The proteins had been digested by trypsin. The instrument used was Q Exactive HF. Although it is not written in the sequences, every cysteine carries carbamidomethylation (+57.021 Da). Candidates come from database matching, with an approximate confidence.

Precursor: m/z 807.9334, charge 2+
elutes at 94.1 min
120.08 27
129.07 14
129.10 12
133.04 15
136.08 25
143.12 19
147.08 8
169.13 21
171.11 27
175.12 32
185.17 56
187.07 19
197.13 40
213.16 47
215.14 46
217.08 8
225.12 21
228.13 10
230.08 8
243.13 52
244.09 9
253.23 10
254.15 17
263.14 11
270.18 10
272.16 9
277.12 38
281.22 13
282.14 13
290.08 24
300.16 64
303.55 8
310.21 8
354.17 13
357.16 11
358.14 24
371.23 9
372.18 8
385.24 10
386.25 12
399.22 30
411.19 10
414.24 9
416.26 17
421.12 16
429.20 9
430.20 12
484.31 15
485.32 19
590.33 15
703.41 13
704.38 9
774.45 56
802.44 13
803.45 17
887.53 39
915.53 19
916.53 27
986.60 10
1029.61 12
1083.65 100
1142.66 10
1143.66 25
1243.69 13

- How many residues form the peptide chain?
  14 residues long.

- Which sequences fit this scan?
  ELECPVIALSQLSR
Chance of being right: 0.99

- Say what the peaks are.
  1083.65 (y10) | 774.45 (y7) | 243.13 (b2) | 215.14 (a2) | 887.53 (y8) | 175.12 (y1) | 225.12 (b2-H2O) | 254.15 (internal ALS-H2O) | 133.04 (immonium C(cam)) | 590.33 (y5) | 354.17 (b3-H2O) | 703.41 (y6) | 1243.69 (y11) | 357.16 (internal CPV) | 385.24 (internal IALS) | 986.60 (y9) | 272.16 (internal ALS) | 310.21 (internal PVI) | 372.18 (b3)
Likely interfering peptide: NDQINILVATDVAAR, charge 2, m/z 806.94; its peaks: 230.08 (b2) | 358.14 (b3) | 416.26 (y4) | 802.44 (y8) | 915.53 (y9) | 1142.66 (y11)